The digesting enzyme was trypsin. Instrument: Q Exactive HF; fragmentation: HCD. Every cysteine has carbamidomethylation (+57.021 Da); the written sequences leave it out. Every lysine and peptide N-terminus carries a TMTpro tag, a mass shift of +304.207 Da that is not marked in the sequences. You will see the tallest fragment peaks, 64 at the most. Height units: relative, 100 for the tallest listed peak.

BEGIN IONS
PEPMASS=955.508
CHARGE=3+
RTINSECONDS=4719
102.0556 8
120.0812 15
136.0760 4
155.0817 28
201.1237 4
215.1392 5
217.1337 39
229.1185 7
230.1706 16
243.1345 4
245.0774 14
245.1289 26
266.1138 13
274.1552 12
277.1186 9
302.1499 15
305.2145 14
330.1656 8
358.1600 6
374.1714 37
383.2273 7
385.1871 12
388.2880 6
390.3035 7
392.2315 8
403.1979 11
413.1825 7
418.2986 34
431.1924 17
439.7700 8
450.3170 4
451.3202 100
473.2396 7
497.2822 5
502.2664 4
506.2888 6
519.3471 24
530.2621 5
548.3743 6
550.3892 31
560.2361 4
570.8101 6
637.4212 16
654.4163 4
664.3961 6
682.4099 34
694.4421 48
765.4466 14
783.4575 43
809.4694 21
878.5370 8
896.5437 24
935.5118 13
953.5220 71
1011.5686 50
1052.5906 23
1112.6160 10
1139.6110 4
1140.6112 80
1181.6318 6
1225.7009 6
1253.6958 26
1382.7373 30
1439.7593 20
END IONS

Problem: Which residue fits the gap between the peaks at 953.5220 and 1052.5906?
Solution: Observed difference: 99.0686. Matching residue: valine (V). Residue mass: 99.0684.

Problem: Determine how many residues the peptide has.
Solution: Residues: 21.

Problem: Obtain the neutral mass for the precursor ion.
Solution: 2863.502 Da [(m/z − 1.00728) × 3].

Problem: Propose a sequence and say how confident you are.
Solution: LTYTLDEIEGPFEVGSDGSVK (99%)

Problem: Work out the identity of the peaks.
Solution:
102.0556,imm(E)
120.0812,imm(F)
136.0760,imm(Y)
155.0817,int GP
201.1237,int LD-CO
215.1392,int TL
217.1337,int PF-CO
229.1185,int LD
243.1345,int EI
245.0774,int DE
245.1289,int PF
277.1186,int FE
302.1499,int GPF
305.2145,cleaved tag
330.1656,int TLD
358.1600,int LDE
374.1714,int PFE
390.3035,a1
418.2986,b1
431.1924,int EGPF
451.3202,y1
473.2396,int PFEV
519.3471,b2
530.2621,int PFEVG
550.3892,y2
637.4212,y3
654.4163,a3
664.3961,b3-H2O
682.4099,b3
694.4421,y4
765.4466,b4-H2O
783.4575,b4
809.4694,y5
878.5370,b5-H2O
896.5437,b5
935.5118,y7-H2O
953.5220,y7
1011.5686,b6
1052.5906,y8
1112.6160,a7
1140.6112,b7
1181.6318,y9
1225.7009,a8
1253.6958,b8
1382.7373,b9
1439.7593,b10

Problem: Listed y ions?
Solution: y1, y2, y3, y4, y5, y7, y8 and y9.

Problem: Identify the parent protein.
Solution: Oxygen-evolving enhancer protein 1-2, chloroplastic (PSBO2, Q9S841), residues 166 to 186 (not unique: other genes encoding it, 4).

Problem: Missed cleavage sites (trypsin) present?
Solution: Count: 0.

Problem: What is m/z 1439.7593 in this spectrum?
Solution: The annotation at m/z 1439.7593 is b10, which stands for the first 10 residues (LTYTLDEIEG), charge 1+.